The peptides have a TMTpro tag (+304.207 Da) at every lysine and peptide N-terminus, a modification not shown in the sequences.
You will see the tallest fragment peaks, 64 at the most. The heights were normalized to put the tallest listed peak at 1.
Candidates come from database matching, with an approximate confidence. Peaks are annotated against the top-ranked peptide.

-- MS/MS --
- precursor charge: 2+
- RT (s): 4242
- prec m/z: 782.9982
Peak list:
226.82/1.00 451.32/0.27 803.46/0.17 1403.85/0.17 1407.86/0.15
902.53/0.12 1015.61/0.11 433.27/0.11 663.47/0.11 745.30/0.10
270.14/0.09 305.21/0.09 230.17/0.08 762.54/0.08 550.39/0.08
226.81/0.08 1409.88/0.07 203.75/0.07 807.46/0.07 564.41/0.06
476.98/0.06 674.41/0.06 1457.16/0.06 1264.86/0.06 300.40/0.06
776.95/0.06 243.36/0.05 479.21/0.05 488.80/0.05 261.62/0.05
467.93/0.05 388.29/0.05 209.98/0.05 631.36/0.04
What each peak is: 305.21 (intact tag) | 433.27 (b1) | 451.32 (y1) | 550.39 (y2) | 663.47 (y3) | 674.41 (b4) | 762.54 (y4) | 803.46 (b5) | 902.53 (b6) | 1015.61 (b7)
Proposed peptides:
#1 QAGIEVLVK (confident, 99%)
Modified residues: only the fixed ones; Chemical formula: C59[13C]14H127N13[15N]4O19; Mass error: -1.7 ppm; Matched intensity: 32%; Bonds covered: 6 of 8; Protein: ABC transporter, substrate binding protein (appA, Q6ML31); Species: Bdellovibrio bacteriovorus

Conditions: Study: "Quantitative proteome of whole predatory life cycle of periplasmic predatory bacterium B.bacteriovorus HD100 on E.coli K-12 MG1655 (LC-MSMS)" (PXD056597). Organism(s): Bdellovibrio bacteriovorus HD100. Conditions of this sample: strain: HD100 and K-12 MG1655; material: cell pellet; genotype: wild type; medium: Ca/HEPES buffer. Protein digestion was performed with trypsin. MS/MS acquired on Orbitrap Fusion Lumos.